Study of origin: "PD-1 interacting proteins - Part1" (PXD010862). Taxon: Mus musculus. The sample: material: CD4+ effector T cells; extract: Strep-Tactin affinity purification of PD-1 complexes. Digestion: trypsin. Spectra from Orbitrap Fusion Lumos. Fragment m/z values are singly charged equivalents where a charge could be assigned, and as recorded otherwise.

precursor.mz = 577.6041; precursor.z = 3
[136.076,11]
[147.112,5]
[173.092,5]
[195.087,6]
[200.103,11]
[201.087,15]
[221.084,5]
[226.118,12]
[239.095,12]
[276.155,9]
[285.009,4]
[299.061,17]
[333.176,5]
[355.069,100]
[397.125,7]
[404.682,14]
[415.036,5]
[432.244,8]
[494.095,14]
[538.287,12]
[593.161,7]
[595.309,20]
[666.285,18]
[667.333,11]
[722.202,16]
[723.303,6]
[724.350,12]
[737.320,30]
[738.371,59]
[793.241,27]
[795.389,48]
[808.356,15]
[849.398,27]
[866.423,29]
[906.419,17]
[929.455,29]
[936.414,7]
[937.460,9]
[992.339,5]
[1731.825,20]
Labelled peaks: 136.08 = imm. Y, 147.11 = y1, 195.09 = b2, 333.18 = y2, 404.68 = b8^2, 432.24 = y3, 595.31 = y4, 666.29 = b6, 724.35 = y5, 737.32 = b7, 795.39 = y6, 808.36 = b8, 906.42 = y7-17, 936.41 = b9
Suggested sequence: GHQDVEAAQAEYVE(cam)K [favoured]